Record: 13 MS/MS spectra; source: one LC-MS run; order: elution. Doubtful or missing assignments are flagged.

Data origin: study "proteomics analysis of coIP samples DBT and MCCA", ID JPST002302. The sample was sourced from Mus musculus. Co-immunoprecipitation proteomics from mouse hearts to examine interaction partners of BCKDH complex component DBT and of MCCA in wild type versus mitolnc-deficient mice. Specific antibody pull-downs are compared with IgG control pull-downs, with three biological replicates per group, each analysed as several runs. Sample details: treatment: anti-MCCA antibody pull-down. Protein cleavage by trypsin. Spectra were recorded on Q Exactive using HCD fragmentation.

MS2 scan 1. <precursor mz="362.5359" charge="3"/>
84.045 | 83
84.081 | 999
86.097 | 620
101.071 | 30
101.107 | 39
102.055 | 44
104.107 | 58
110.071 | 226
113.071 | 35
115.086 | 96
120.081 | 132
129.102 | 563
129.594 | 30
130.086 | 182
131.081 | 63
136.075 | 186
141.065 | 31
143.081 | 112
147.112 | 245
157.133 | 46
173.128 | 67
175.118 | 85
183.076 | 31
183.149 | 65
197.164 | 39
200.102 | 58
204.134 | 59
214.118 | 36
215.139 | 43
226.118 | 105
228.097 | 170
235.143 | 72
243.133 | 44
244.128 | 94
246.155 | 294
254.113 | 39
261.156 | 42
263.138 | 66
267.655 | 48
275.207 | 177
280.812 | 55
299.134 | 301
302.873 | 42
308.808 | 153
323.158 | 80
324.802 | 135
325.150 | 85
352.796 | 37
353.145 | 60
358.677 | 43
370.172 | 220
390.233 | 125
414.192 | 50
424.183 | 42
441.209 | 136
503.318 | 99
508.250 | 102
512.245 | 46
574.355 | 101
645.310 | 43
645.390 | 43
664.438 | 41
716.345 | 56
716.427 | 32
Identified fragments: y1 +K at 147.112; y2 +K at 275.207; y3 +D at 390.233; y4 +L at 503.318; y5 +A at 574.355; y6 +A at 645.390; y7 +A at 716.427; b2 +[+26.0157]-SN at 228.097; b3 +A at 299.134; b4 +A at 370.172; b5 +A at 441.209; b6 +A at 512.245; y1-H2O at 129.102; y1-NH3 at 130.086; y2-NH3++ at 129.594; b4-NH3 at 353.145; b5-NH3 at 424.183; a2 at 200.102; int(AAA) at 214.118; imm(K-NH3) at 84.081; imm(L/I) at 86.097; imm(K) at 101.107
Candidates, best first:
1. [+26.0157]-SNAAAAALDKK, probability 90%

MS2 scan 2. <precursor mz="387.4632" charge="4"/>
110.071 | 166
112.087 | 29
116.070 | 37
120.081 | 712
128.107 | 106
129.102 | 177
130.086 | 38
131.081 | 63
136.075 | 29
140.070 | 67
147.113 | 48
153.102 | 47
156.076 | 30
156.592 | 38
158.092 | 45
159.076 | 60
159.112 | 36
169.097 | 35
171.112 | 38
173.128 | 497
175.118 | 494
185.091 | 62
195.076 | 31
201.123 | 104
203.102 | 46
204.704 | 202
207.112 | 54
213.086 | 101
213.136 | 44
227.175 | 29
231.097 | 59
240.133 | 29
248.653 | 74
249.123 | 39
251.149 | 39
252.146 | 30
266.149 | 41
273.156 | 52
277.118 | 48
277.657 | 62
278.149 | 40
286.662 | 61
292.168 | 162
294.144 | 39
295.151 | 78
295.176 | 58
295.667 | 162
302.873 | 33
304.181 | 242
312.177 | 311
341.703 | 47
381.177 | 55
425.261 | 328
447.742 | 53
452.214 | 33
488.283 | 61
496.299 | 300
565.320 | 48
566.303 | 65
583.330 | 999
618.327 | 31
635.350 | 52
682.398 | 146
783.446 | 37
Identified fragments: y1 +R at 175.118; y2 +H at 312.177; y2++ at 156.592; y3 +L at 425.261; y3++ at 213.136; y4 +A at 496.299; y4++ at 248.653; y5 +S at 583.330; y5++ at 292.168; y6 +V at 682.398; y6++ at 341.703; y7 +T at 783.446; b2++ +KK at 129.102; b5 +GSS at 488.283; b6 +F at 635.350; y1-NH3 at 158.092; y2-NH3 at 295.151; y5-H2O at 565.320; y5-NH3 at 566.303; y8-H2O++ at 447.742; int(SA-CO) at 131.081; int(SA) at 159.076; int(TV-CO) at 173.128; int(TV) at 201.123; int(Q[+0.9840]T-CO) at 203.102; int(Q[+0.9840]T-H2O) at 213.086; int(Q[+0.9840]T) at 231.097; int(FQ[+0.9840]-CO) at 249.123; int(LH) at 251.149; int(KGS) at 273.156; int(FQ[+0.9840]) at 277.118; imm(H) at 110.071; imm(R-NH3) at 112.087; imm(F) at 120.081
Candidates, best first:
1. KKGSSFQ[+0.9840]TVSALHR, probability 90%
2. KKGSSFQTVSALHR isolated at M+1, probability 10%

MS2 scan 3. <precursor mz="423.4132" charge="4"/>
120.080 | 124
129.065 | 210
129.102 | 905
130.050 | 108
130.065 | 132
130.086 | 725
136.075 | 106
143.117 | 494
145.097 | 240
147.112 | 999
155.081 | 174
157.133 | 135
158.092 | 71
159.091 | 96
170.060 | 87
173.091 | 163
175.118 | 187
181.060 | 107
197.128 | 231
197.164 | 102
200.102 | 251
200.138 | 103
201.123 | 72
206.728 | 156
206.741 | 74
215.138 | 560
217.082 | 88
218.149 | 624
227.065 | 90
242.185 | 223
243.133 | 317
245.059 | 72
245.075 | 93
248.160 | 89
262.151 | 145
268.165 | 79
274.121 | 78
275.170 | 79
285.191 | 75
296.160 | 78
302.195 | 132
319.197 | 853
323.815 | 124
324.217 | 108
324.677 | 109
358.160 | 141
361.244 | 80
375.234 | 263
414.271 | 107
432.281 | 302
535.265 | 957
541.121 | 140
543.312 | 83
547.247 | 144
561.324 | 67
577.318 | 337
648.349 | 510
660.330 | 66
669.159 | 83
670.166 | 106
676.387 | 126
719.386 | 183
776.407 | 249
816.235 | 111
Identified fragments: y1 +K at 147.112; y2 +A at 218.149; y3 +T at 319.197; y4 +L at 432.281; y5 +E at 561.324; b2 +LE at 243.133; b3 +D at 358.160; b5 +EE[+52.9115] at 669.159; y1-H2O at 129.102; y1-NH3 at 130.086; y2-H2O at 200.138; y2-NH3 at 201.123; y4-H2O at 414.271; y5-H2O at 543.312; a2 at 215.138
Candidates, best first:
1. LEDEEEM[+15.9949]NAELTAK with an iron(III) ion in place of three protons (+52.911 Da); the site is not settled, probability 90%

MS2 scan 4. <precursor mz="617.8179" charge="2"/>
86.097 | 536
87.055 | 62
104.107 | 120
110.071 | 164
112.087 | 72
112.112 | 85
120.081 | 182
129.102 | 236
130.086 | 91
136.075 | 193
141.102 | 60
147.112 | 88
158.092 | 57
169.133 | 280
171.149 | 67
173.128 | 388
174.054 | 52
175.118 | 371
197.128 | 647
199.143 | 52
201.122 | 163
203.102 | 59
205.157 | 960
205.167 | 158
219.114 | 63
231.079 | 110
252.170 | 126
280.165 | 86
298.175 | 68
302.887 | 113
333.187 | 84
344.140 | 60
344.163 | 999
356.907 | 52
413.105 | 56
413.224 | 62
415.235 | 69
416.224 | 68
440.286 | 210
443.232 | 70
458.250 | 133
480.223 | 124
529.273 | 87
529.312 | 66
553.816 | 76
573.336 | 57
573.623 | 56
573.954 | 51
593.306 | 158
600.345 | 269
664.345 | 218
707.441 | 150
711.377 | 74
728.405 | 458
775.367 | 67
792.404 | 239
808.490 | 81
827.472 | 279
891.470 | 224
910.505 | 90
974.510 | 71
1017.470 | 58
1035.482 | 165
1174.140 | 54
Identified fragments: y1 +R at 175.118; y3 +SA at 333.187; y4 +M[+15.9949] at 480.223; y5 +I at 593.306; y6 +A at 664.345; y7 +Q at 792.404; y8 +V at 891.470; b3 +[+42.0106]-LGM at 344.163; b4 +V at 443.232; y1-NH3 at 158.092; y4-CH4SO at 416.224; y5-CH4SO at 529.312; y6-CH4SO at 600.345; y7-CH4SO at 728.405; y8-CH4SO at 827.472; a4 at 415.235; imm(L/I) at 86.097; imm(R-NH3) at 112.087
Candidates, best first:
1. [+42.0106]-LGMVQAIM[+15.9949]SAR, probability 85%

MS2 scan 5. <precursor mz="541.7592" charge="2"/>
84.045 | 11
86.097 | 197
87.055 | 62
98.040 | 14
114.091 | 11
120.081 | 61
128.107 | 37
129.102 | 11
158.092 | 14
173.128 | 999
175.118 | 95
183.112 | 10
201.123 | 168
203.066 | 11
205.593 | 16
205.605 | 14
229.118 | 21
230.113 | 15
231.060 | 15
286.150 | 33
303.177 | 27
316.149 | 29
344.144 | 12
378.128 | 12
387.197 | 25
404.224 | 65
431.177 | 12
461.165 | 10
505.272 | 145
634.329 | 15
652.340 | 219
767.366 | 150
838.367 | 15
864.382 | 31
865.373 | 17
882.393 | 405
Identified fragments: y1 +R at 175.118; y2 +Q at 303.177; y3 +T at 404.224; y4 +T at 505.272; y5 +F at 652.340; y6 +D at 767.366; y7 +N[+0.9840] at 882.393; b2 +SL at 201.123; b3 +N[+0.9840] at 316.149; b4 +D at 431.177; y1-NH3 at 158.092; y2-NH3 at 286.150; y3-NH3 at 387.197; y5-H2O at 634.329; y7-H2O at 864.382; y7-NH3 at 865.373; b2-H2O at 183.112; a2 at 173.128; int(N[+0.9840]D-CO) at 203.066; int(LN[+0.9840]) at 229.118; int(TQ) at 230.113; int(N[+0.9840]D) at 231.060; int(LN[+0.9840]D) at 344.144; int(N[+0.9840]DF) at 378.128; imm(Q-NH3) at 84.045; imm(L/I) at 86.097; imm(F) at 120.081
Candidates, best first:
1. SLN[+0.9840]DFTTQR, probability 99%

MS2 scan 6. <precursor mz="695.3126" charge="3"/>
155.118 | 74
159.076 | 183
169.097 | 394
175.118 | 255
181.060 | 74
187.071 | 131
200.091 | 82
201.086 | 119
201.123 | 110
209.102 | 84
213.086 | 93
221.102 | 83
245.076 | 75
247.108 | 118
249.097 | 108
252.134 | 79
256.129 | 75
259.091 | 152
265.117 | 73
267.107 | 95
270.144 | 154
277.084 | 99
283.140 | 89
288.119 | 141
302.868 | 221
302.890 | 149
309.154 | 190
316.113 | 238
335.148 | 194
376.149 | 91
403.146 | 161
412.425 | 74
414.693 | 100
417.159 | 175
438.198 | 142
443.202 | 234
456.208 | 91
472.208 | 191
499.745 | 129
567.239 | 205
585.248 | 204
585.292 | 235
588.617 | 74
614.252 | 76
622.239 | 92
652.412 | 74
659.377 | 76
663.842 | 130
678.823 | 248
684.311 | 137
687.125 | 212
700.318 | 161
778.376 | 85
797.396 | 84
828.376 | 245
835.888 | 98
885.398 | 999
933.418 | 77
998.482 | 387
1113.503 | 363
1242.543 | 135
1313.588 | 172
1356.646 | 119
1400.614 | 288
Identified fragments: y1 +R at 175.118; y2 +C[+57.0215] at 335.148; y3 +H at 472.208; y4 +L at 585.292; y5 +D at 700.318; y7 +GA at 828.376; y7++ at 414.693; y8 +G at 885.398; y8++ at 443.202; y9 +L at 998.482; y9++ at 499.745; y10 +D at 1113.503; y11 +E at 1242.543; y13 +SA at 1400.614; b2 +[+26.0157]-AA at 169.097; b3 +T at 270.144; b5 +GE at 456.208; b6 +E at 585.248; b7 +V at 684.311; b14 at 1313.588; b3-H2O at 252.134; b4-H2O at 309.154; b5-H2O at 438.198; b6-H2O at 567.239; int(TG) at 159.076; int(GE) at 187.071; int(AE) at 201.086; int(ED) at 245.076; int(EE) at 259.091; int(TGE) at 288.119; int(GEE) at 316.113; int(SAED) at 403.146; int(TGEE) at 417.159
Candidates, best first:
1. [+26.0157]-AATGEEVSAEDLGGADLHC[+57.0215]R, probability 90%

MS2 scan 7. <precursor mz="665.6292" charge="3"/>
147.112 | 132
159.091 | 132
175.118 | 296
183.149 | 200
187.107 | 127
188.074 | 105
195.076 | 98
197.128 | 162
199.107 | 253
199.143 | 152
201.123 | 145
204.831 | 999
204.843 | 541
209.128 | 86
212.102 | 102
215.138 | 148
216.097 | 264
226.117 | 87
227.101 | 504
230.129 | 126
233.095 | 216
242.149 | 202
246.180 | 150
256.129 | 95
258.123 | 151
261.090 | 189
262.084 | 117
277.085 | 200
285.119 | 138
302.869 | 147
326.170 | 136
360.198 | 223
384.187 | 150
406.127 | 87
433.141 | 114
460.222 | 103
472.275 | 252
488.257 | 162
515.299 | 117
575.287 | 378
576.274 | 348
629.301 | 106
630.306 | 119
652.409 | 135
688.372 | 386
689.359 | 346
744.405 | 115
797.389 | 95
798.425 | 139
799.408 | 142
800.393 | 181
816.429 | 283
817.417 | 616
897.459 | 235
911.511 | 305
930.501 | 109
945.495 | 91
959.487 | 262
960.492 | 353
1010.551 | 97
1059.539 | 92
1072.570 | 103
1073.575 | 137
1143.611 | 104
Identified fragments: y1 +R at 175.118; y3 +AN at 360.198; y4 +Q at 488.257; y5 +S at 575.287; y6 +L at 688.372; y7 +Q[+0.9840] at 817.417; y8 +I at 930.501; y9 +E at 1059.539; b2 +ME at 261.090; b4 +GD at 433.141; y7-H2O at 799.408; y7-NH3 at 800.393; a2 at 233.095; int(EM[+15.9949]E) at 406.127
Candidates, best first:
1. MEGDLNEM[+15.9949]EIQ[+0.9840]LSQANR, probability 90%

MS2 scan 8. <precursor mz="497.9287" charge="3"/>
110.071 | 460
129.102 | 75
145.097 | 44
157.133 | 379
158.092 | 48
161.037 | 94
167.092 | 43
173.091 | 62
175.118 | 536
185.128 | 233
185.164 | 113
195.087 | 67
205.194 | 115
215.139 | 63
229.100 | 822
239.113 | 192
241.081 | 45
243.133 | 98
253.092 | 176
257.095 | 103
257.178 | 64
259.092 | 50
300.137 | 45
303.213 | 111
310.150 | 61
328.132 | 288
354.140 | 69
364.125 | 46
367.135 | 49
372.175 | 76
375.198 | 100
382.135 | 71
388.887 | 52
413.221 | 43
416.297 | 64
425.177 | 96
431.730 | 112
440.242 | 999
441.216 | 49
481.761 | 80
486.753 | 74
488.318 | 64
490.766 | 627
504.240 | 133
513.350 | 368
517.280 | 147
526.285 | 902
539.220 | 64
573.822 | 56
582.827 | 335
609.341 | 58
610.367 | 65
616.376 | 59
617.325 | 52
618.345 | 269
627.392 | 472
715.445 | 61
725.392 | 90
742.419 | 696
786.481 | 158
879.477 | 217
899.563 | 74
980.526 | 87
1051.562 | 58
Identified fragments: y1 +R at 175.118; y2 +K at 303.213; y3 +L at 416.297; y4 +P at 513.350; y4++ at 257.178; y5 +N at 627.392; y6 +D at 742.419; y7 +H at 879.477; y7++ at 440.242; y8 +T at 980.526; y8++ at 490.766; y9 +A at 1051.562; y9++ at 526.285; y10++ +L at 582.827; y10+++ at 388.887; y11++ +A at 618.345; b2 +C[+39.9949]L at 257.095; b3 +A at 328.132; b4 +L at 441.216; y1-NH3 at 158.092; y5-NH3 at 610.367; y6-NH3 at 725.392; y7-NH3++ at 431.730; y8-H2O++ at 481.761; y9-H2O++ at 517.280; y10-H2O++ at 573.822; y11-H2O++ at 609.341; a2 at 229.100; a3 at 300.137; a4 at 413.221; int(AT-CO) at 145.097; int(LA-CO) at 157.133; int(AT) at 173.091; int(LA) at 185.128; int(TH) at 239.113; int(HD) at 253.092; int(ATH) at 310.150; int(THD) at 354.140; int(HDN) at 367.135; int(ATHD) at 425.177; imm(H) at 110.071
Candidates, best first:
1. C[+39.9949]LALATHDNPLKR, probability 75%

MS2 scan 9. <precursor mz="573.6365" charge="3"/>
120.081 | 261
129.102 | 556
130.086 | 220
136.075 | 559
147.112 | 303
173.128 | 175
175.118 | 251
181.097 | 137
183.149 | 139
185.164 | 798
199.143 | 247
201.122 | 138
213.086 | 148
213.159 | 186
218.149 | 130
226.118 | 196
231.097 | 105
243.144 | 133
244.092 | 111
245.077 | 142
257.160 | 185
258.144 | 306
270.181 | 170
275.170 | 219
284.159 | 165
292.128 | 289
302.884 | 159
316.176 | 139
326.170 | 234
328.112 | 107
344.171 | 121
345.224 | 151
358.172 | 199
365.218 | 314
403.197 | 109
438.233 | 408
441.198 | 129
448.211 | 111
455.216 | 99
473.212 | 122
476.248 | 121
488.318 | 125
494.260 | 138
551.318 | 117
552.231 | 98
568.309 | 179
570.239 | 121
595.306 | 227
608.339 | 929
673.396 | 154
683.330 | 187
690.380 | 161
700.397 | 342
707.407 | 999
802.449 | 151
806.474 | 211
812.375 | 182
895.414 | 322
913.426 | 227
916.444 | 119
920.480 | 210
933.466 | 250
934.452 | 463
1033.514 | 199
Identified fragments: y1 +K at 147.112; y2 +Q at 275.170; y3 +Y at 438.233; y4 +L at 551.318; y5 +G at 608.339; y6 +V at 707.407; y7 +V at 806.474; b2 +NK at 243.144; b3 +D at 358.172; b5 +PL at 568.309; b6 +N[+0.9840] at 683.330; b7 +E at 812.375; b8 +T at 913.426; y1-H2O at 129.102; y1-NH3 at 130.086; y2-H2O at 257.160; y2-NH3 at 258.144; y6-NH3 at 690.380; b2-NH3 at 226.118; b8-H2O at 895.414; b8-H2O++ at 448.211; int(TV-CO) at 173.128; int(VV) at 199.143; int(TV) at 201.122; int(DP) at 213.086; int(ET) at 231.097; int(N[+0.9840]E) at 245.077; int(VGL) at 270.181; int(YQ) at 292.128; int(DPL) at 326.170; int(DPLN[+0.9840]) at 441.198; int(PLN[+0.9840]E) at 455.216; imm(Y) at 136.075
Candidates, best first:
1. NKDPLN[+0.9840]ETVVGLYQK, probability 99%

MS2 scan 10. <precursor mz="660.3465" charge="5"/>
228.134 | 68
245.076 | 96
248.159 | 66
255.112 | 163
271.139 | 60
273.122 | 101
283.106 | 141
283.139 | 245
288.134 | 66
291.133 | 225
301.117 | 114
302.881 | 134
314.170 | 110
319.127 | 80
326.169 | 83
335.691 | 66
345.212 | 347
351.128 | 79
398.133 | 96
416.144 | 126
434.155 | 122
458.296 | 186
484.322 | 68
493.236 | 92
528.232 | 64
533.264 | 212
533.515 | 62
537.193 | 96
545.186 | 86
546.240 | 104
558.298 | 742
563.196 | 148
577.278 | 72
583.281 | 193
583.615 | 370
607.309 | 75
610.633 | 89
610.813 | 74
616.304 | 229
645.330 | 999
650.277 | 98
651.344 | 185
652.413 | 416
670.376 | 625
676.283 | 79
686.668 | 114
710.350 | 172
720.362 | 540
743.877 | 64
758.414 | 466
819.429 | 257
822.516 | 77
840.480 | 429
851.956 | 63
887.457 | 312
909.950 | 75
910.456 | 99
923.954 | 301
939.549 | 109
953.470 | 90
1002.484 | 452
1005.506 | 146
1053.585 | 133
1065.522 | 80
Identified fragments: y2 +TK at 248.159; y3 +P at 345.212; y4 +L at 458.296; y6 +PD at 670.376; y6++ at 335.691; y8 +GL at 840.480; y9 +V at 939.549; y10 +N at 1053.585; b5 at 546.240; b14++ at 743.877; b16+++ +NM[+15.9949] at 583.281; b17++ +V at 923.954; b17+++ at 616.304; b19+++ +PN at 686.668; b20+++ +A at 710.350; b5-H2O at 528.232; int(NVG) at 271.139; int(PNA) at 283.139; int(LPD) at 326.169; b16+++ M+1 at 583.615
Candidates, best first:
1. HSPSHPVGPKPHLDNM[+15.9949]VPNALNVGLPDLPTK isolated at M+3, probability 55%
2. HSPSHPVGPKPHLDNM[+15.9949]VPN[+0.9840]ALNVGLPDLPTK isolated at M+2, probability 25%

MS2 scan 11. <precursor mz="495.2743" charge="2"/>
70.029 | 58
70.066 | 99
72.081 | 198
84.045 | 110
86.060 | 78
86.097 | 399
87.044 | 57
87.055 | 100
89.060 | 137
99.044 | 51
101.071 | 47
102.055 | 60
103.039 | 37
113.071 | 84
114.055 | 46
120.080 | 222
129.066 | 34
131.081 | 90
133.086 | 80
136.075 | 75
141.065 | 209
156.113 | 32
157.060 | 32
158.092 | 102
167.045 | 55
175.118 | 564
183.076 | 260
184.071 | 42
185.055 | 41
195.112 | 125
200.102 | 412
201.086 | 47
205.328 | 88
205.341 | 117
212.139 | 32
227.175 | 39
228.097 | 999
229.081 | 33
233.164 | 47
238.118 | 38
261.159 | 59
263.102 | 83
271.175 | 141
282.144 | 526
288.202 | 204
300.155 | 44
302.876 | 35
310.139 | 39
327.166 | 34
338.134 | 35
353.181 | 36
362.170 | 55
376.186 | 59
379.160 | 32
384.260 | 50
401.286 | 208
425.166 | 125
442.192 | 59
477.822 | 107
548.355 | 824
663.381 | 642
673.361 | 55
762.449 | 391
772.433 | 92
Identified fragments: y1 +R at 175.118; y2 +L at 288.202; y3 +L at 401.286; y4 +F at 548.355; y5 +D at 663.381; y6 +V at 762.449; b1 +[+26.0157]-S at 114.055; b2 +N at 228.097; b3 +V at 327.166; b4 +D at 442.192; y1-NH3 at 158.092; y2-NH3 at 271.175; y3-NH3 at 384.260; b3-NH3 at 310.139; b4-NH3 at 425.166; a1 at 86.060; a2 at 200.102; int(LL) at 227.175; int(FL-CO) at 233.164; int(FL) at 261.159; int(DF) at 263.102; int(VDF) at 362.170; int(DFL) at 376.186; imm(V) at 72.081; imm(L/I) at 86.097; imm(N) at 87.055; imm(F) at 120.080
Candidates, best first:
1. [+26.0157]-SNVDFLLR, probability 85%

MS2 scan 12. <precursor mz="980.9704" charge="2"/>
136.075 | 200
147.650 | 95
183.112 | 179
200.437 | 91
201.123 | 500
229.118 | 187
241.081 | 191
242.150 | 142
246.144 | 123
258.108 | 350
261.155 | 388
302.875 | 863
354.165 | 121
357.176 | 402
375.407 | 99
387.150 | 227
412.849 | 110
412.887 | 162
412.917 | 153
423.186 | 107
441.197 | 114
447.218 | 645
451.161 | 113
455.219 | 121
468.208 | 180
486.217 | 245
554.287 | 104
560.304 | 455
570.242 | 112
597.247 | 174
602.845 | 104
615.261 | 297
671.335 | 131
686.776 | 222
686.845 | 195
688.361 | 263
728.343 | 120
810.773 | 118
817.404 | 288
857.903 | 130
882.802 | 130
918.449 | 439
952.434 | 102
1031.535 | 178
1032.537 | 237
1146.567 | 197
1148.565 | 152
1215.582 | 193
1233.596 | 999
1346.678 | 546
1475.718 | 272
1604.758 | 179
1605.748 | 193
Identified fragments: y3 +GGK at 261.155; y5 +GE at 447.218; y6 +L at 560.304; y7 +Q at 688.361; y8 +E at 817.404; y9 +T at 918.449; y10 +L at 1031.535; y11 +D at 1146.567; y12 +S at 1233.596; y13 +I at 1346.678; y14 +E at 1475.718; y15 +E at 1604.758; b2 +N[+0.9840]L at 229.118; b3 +Q at 357.176; b4 +E at 486.217; b5 +E at 615.261; b6 +I at 728.343; y7-NH3 at 671.335; y12-H2O at 1215.582; y16-H2O++ at 857.903; b4-H2O at 468.208; b5-H2O at 597.247; a2 at 201.123; int(LQ) at 242.150; int(QE) at 258.108; int(QEE) at 387.150; y15 M+1 at 1605.748
Candidates, best first:
1. N[+0.9840]LQEEISDLTEQLGEGGK, probability 98%

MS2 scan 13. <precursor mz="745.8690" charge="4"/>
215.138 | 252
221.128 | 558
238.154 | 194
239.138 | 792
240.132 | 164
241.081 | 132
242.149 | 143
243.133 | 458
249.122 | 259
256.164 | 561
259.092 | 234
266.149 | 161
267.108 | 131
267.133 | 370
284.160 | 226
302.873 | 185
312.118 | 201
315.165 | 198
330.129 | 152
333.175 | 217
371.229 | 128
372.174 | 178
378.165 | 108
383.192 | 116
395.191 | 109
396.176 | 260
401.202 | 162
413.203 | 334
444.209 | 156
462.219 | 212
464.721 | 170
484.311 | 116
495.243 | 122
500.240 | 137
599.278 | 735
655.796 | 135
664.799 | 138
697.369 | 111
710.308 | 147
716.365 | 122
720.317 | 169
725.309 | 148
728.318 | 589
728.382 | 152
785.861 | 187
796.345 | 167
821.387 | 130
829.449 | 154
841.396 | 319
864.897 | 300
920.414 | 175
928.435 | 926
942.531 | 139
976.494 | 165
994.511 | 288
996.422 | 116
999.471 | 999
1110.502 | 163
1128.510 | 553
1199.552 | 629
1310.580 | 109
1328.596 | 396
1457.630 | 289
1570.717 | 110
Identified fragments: y3 +EGK at 333.175; y4 +E at 462.219; y5 +H at 599.278; y6 +E at 728.318; y7 +L at 841.396; y8 +S at 928.435; y8++ at 464.721; y9 +A at 999.471; y9++ at 500.240; y10 +E at 1128.510; y11 +A at 1199.552; y12 +E at 1328.596; y12++ at 664.799; y13 +E at 1457.630; y14 +L at 1570.717; y14++ at 785.861; y15++ +A at 821.387; y16++ +S at 864.897; b2 +[+42.0106]-QL at 284.160; b3 +E at 413.203; y3-H2O at 315.165; y4-H2O at 444.209; y6-H2O at 710.308; y10-H2O at 1110.502; y12-H2O at 1310.580; y12-H2O++ at 655.796; y13-H2O++ at 720.317; y17-NH3++ at 920.414; b2-H2O at 266.149; b2-NH3 at 267.133; b3-H2O at 395.191; b3-NH3 at 396.176; b4-NH3 at 495.243; b8-NH3 at 994.511; b12-NH3++ at 697.369; a2 at 256.164; int(LE-CO) at 215.138; int(EE-H2O) at 241.081; int(LQ) at 242.149; int(LE) at 243.133; int(EE) at 259.092; int(EH) at 267.108; int(EEA-H2O) at 312.118; int(EEA) at 330.129; int(EKL) at 371.229; int(LEE) at 372.174; int(SALE) at 401.202; int(KLEL) at 484.311
Candidates, best first:
1. [+42.0106]-QLEVEKLELQSALEEAEASLEHEEGK, probability 40%